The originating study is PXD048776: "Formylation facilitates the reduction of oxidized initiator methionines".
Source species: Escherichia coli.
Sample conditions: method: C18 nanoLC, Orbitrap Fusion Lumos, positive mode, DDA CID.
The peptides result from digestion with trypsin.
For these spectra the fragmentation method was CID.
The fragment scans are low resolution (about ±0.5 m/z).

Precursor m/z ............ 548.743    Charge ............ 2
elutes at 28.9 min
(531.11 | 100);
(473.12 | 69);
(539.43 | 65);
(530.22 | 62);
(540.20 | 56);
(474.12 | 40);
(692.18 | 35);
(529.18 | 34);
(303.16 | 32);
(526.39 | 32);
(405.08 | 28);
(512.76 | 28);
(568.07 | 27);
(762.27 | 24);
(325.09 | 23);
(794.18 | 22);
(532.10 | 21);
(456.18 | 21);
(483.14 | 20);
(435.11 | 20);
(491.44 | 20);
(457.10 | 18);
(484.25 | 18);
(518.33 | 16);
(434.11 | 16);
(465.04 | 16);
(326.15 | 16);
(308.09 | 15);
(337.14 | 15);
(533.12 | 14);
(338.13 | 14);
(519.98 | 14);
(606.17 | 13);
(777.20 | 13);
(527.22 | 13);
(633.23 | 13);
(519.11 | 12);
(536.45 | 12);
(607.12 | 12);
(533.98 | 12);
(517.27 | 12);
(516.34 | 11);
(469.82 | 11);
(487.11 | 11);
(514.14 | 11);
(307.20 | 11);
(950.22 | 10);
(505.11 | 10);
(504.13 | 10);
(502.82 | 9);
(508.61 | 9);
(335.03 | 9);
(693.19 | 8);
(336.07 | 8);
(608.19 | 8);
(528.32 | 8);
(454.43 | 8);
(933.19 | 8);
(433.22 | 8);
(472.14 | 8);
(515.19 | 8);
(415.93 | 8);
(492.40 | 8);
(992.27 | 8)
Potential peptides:
1. NGM(diox)EC(cam)GIGVK [90%]
Modifications: dioxidation on M3 and carbamidomethylation on C5
Molecular formula: C42H73N13O17S2
Share of listed intensity explained: 23%
Bonds covered: 6 of 9
Protein match: Translation initiation factor IF-2 (infB, P0A706)
Residues: 857-866
Observed mass: 1095.471 Da
Order taken from the database: N1-M3, G8-V9
Peak labels:
(531.11 | 100) [?];
(473.12 | 69) [y5+];
(539.43 | 65) [prec-H2O++];
(530.22 | 62) [?];
(540.20 | 56) [?];
(474.12 | 40) [?];
(692.18 | 35) [?];
(529.18 | 34) [?];
(303.16 | 32) [y3+];
(526.39 | 32) [?];
(405.08 | 28) [?];
(512.76 | 28) [?];
(568.07 | 27) [?];
(762.27 | 24) [y7+];
(325.09 | 23) [?];
(794.18 | 22) [b7+];
(532.10 | 21) [?];
(456.18 | 21) [?];
(483.14 | 20) [?];
(435.11 | 20) [?];
(491.44 | 20) [?];
(457.10 | 18) [?];
(484.25 | 18) [?];
(518.33 | 16) [?];
(434.11 | 16) [?];
(465.04 | 16) [?];
(326.15 | 16) [?];
(308.09 | 15) [?];
(337.14 | 15) [?];
(533.12 | 14) [?];
(338.13 | 14) [?];
(519.98 | 14) [?];
(606.17 | 13) [b5-H2O+];
(777.20 | 13) [b7-NH3+];
(527.22 | 13) [?];
(633.23 | 13) [y6+];
(519.11 | 12) [?];
(536.45 | 12) [?];
(607.12 | 12) [?];
(533.98 | 12) [?];
(517.27 | 12) [?];
(516.34 | 11) [?];
(469.82 | 11) [?];
(487.11 | 11) [?];
(514.14 | 11) [?];
(307.20 | 11) [?];
(950.22 | 10) [b9+];
(505.11 | 10) [?];
(504.13 | 10) [?];
(502.82 | 9) [?];
(508.61 | 9) [?];
(335.03 | 9) [b3+];
(693.19 | 8) [?];
(336.07 | 8) [?];
(608.19 | 8) [?];
(528.32 | 8) [?];
(454.43 | 8) [?];
(933.19 | 8) [b9-NH3+];
(433.22 | 8) [?];
(472.14 | 8) [?];
(515.19 | 8) [?];
(415.93 | 8) [y4+];
(492.40 | 8) [?];
(992.27 | 8) [?]